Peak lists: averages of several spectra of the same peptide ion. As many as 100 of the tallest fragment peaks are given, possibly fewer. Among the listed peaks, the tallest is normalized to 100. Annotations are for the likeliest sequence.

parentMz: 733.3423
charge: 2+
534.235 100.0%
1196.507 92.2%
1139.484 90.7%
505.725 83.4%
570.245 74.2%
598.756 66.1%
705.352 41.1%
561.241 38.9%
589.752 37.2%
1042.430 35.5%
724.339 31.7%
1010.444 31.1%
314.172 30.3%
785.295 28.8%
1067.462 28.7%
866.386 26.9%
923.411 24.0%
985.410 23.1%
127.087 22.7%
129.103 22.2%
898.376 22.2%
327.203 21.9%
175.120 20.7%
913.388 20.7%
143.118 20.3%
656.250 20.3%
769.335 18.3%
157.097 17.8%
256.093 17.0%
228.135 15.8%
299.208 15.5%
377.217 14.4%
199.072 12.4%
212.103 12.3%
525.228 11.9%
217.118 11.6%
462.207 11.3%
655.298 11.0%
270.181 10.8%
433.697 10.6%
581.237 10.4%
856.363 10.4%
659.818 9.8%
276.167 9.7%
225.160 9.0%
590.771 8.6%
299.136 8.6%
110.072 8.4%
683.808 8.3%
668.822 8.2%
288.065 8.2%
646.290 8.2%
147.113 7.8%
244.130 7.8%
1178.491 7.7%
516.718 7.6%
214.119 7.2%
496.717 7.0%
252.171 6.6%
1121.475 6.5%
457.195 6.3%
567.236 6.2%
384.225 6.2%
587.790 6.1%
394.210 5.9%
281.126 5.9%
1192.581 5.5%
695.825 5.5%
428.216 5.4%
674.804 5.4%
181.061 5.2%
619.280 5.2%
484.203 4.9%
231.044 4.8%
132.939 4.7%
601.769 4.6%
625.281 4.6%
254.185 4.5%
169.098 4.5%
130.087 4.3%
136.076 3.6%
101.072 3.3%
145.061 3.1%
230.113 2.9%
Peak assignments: 129.103 (a2); 145.061 (internal GS); 157.097 (b2); 175.120 (y1); 212.103 (internal GPG); 228.135 (internal GIG); 252.171 (b3-H2O); 270.181 (b3); 276.167 (y2); 299.136 (internal GPGS); 299.208 (a4); 327.203 (b4); 377.217 (y3); 484.203 (y6-H2O^2+); 561.241 (y8-H2O^2+); 570.245 (y8^2+); 589.752 (y9-H2O^2+); 598.756 (y9^2+); 646.290 (y10-H2O^2+); 655.298 (y10^2+); 674.804 (y11-H2O^2+); 683.808 (y11^2+); 724.339 (precursor-H2O^2+); 785.295 (y4); 898.376 (y5); 985.410 (y6); 1042.430 (y7); 1121.475 (y8-H2O); 1139.484 (y8); 1178.491 (y9-H2O); 1196.507 (y9)
Proposed peptides:
1. VGIGPGSIC[+305.0682]TTR 99%
Chemical formula: C58H100N18O22S2; Monoisotopic mass: 1464.6701 Da; Explained intensity: 50%; Taxon: Escherichia coli; Order taken from the database: none

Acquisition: Organism of origin: Escherichia coli. Spectra were acquired by HCD fragmentation.